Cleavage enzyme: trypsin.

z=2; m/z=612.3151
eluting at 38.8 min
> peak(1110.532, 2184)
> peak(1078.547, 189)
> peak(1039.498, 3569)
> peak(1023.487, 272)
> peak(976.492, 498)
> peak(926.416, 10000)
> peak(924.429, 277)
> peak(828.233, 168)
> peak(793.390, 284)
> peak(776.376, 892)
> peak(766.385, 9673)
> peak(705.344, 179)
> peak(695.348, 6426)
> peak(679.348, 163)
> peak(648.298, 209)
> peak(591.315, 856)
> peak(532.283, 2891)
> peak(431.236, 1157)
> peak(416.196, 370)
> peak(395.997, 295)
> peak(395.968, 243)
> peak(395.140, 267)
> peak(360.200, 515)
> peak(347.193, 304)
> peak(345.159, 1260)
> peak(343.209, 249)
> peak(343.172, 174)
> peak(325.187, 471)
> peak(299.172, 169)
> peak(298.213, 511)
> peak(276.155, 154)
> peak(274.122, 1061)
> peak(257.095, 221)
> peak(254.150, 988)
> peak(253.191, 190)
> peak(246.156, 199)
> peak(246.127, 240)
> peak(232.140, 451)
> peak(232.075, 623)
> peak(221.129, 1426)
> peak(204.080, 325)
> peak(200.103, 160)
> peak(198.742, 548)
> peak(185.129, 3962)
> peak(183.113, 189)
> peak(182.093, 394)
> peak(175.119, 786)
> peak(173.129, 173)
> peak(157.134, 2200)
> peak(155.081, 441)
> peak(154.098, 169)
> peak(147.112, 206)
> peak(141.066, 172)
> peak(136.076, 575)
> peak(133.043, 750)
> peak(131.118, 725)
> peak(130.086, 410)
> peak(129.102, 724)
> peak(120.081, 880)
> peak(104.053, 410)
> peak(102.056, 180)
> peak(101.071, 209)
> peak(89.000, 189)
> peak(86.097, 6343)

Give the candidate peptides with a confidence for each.
#1 IALC[Carbamidomethyl]AYTAQGR	0.99

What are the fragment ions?
86.10,immonium L/I
101.07,immonium Q
133.04,immonium C(cam)
136.08,immonium Y
157.13,a(2)
175.12,y(1)
185.13,b(2)
200.10,int(AQ)
204.08,int(C[Carbamidomethyl]A-CO)
232.08,int(C[Carbamidomethyl]A)
232.14,y(2)
246.13,int(LC[Carbamidomethyl]-CO)
274.12,int(LC[Carbamidomethyl])
298.21,b(3)
343.17,y(3)-NH3
345.16,int(ALC[Carbamidomethyl])
360.20,y(3)
395.14,int(C[Carbamidomethyl]AY)
416.20,int(ALC[Carbamidomethyl]A)
431.24,y(4)
532.28,y(5)
695.35,y(6)
766.39,y(7)
793.39,b(7)
926.42,y(8)
1039.50,y(9)
1110.53,y(10)

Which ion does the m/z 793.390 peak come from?
The m/z 793.390 peak is b(7), meaning the first 7 residues (IALCAYT), charge 1+.

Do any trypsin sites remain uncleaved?
No.

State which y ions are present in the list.
y1, y2, y3, y4, y5, y6, y7, y8, y9 and y10.

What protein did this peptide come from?
Valine--tRNA ligase (A0A3Q0KJL0), residues 701 to 711.